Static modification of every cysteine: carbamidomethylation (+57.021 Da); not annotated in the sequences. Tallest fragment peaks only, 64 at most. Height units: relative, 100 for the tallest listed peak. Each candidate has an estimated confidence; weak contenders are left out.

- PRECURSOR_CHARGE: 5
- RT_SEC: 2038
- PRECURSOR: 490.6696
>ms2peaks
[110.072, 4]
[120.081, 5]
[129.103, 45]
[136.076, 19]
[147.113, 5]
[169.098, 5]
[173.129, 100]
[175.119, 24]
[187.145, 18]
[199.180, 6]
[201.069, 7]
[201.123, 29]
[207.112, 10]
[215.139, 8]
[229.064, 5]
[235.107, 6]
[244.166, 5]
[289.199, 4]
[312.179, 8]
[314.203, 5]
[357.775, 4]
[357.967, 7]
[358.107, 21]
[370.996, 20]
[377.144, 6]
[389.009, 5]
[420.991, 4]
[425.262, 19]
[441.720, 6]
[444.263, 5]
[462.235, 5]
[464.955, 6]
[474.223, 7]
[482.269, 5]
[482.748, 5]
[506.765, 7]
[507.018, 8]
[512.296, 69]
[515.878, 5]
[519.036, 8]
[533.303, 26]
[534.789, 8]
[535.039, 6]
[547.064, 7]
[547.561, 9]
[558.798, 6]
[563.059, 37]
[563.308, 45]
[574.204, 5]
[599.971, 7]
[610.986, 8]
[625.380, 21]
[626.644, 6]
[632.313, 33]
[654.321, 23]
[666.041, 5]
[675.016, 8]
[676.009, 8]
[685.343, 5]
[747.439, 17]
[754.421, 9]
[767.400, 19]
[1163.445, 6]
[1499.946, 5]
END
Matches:
  SLLLKPHQREKM[Oxidation]SMEISIHR [toss-up]
  SLLLKPHQREKMSM[Oxidation]EISIHR [toss-up]
The doubt is over which residue is modified.
Protein: Serine/threonine-protein kinase PLK1 (PLK1, P53350)
Species: Homo sapiens
Observed mass: 2448.312 Da
Peak annotations for the first candidate: 175.12 y1; 312.18 y2; 425.26 y3; 512.30 y4; 625.38 y5; 754.42 y6; 599.97 y14^3+; 632.31 y15^3+; 675.02 y16^3+; 201.12 b2; 314.20 b3; 444.26 b11^3+; 173.13 a2; 110.07 imm. H

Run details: Species: Homo sapiens. Digested with trypsin. Precursor fragmentation: HCD.